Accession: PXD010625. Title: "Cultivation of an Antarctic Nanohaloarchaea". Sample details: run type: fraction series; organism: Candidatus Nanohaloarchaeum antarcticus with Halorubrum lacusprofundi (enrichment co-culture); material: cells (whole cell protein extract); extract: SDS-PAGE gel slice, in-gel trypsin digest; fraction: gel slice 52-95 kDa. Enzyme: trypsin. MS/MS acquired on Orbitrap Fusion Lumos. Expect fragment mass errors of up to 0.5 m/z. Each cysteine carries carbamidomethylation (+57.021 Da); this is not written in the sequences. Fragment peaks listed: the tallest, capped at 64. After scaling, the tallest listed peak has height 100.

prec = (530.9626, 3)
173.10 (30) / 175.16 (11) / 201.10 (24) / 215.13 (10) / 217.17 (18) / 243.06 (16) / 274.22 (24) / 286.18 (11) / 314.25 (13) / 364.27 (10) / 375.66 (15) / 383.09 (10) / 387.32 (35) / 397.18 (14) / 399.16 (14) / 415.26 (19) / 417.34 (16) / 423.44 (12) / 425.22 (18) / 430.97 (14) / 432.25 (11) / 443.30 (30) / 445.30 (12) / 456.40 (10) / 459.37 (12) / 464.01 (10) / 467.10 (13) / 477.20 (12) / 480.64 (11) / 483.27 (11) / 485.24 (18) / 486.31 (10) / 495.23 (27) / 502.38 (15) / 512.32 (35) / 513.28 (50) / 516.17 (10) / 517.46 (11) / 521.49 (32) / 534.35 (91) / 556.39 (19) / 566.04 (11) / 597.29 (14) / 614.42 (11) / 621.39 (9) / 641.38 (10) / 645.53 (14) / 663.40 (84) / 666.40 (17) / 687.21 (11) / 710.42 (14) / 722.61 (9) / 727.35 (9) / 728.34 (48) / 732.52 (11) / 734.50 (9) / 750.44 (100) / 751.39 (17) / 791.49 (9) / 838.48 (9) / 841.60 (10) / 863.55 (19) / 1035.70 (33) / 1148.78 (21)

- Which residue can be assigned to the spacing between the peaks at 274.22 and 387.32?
  The two peaks differ by 113.10; this matches leucine or isoleucine (L/I), residue mass 113.08.

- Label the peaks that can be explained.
  175.16 → y1 +R
274.22 → y2 +V
387.32 → y3 +L
534.35 → y4 +F
663.40 → y5 +E
750.44 → y6 +S
863.55 → y7 +L
432.25 → y7^2
1035.70 → y9 +GD
1148.78 → y10 +L
201.10 → b2 +SL
314.25 → b3 +L
443.30 → b4 +E
556.39 → b5 +L
728.34 → b7 +GD
841.60 → b8 +L
710.42 → b7-H2O
286.18 → a3
415.26 → a4
751.39 → y6 iso1

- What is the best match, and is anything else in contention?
  SLLELGDLSEFLVR (99%)

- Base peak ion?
  The peak at m/z 750.44 comes from y6, that is, the last 6 residues (SEFLVR), charge 1+.

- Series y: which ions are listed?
  y1, y2, y3, y4, y5, y6, y7, y9 and y10.